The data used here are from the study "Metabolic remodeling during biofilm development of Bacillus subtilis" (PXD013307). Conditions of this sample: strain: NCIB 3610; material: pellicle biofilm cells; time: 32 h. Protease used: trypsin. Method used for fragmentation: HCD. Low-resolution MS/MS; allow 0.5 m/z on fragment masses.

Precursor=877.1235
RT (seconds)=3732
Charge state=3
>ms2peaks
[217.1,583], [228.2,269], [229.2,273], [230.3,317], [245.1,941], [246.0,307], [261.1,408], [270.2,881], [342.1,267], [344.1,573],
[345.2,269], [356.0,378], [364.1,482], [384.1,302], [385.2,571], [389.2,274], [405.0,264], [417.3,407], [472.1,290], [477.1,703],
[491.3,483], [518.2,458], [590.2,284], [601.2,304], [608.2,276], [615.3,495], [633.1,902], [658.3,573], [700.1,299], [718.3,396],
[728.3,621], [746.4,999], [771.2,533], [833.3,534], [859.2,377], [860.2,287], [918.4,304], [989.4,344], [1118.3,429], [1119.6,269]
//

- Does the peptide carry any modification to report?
  Yes. Modification entry: carbamidomethylation on C21.

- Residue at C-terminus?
  Arginine, symbol R.

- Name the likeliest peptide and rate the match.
  PFVFITKPIPEEIEAFIGEHC(+57.02)R 99%

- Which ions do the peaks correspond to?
  472.1 [y3], 601.2 [y4], 658.3 [y5], 771.2 [y6], 918.4 [y7], 989.4 [y8], 1118.3 [y9], 245.1 [b2], 344.1 [b3], 833.3 [b7], 417.3 [b7++], 700.1 [b12++], 217.1 [a2]

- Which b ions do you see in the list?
  b2, b3, b7 and b12.

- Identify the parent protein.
  Probable 2-ketogluconate reductase (yvcT, O32264), residues 4 to 25.